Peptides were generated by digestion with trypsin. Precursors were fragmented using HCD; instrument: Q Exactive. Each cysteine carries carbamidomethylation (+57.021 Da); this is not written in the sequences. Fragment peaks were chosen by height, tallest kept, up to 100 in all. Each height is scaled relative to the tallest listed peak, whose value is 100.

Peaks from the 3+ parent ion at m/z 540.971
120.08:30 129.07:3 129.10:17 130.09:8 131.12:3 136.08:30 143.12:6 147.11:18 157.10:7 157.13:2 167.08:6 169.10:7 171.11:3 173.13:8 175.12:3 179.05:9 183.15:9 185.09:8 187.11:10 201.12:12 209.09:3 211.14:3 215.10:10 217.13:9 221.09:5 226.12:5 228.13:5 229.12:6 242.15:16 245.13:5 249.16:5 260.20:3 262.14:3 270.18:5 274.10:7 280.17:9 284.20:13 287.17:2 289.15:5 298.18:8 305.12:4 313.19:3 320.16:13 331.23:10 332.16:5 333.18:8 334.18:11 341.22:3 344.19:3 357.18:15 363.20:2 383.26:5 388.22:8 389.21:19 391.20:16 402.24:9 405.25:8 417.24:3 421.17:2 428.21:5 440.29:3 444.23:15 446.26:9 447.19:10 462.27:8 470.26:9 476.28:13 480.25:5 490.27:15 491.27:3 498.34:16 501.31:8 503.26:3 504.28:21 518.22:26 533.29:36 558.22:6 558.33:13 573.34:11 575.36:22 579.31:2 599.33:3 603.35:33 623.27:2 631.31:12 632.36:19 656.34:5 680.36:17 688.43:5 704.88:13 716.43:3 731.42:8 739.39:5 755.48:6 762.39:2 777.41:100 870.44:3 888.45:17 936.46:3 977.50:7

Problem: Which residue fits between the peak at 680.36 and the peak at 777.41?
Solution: It works out to 97.05, which fits proline (P) (residue mass 97.05).

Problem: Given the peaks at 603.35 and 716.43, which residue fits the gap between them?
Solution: A residue mass of 113.08, that of leucine or isoleucine (L/I), matches the observed gap of 113.08.

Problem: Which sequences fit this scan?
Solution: VGYLGLIQPFSDAIK
How sure: 99%
Other contenders: none close

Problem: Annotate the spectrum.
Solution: y1 (147.11) | y2 (260.20) | y3 (331.23) | y4 (446.26) | y5 (533.29) | y6 (680.36) | y7 (777.41) | y7^2 (389.21) | b2 (157.10) | b3 (320.16) | b6 (603.35) | b7 (716.43) | y1-NH3 (130.09) | y8-NH3 (888.45) | y8-H2O^2 (444.23) | a2 (129.10) | a6 (575.36) | internal LG-CO (143.12) | internal LG (171.11) | internal PF-CO (217.13) | internal GY (221.09) | internal QP (226.12) | internal IQ (242.15) | internal PF (245.13) | internal SDA (274.10) | internal LGL (284.20) | internal PFS (332.16) | internal GYL (334.18) | internal GYLG (391.20) | internal FSDA (421.17) | internal PFSD (447.19) | internal PFSDA (518.22) | internal PFSDAI (631.31) | imm F (120.08) | imm Y (136.08)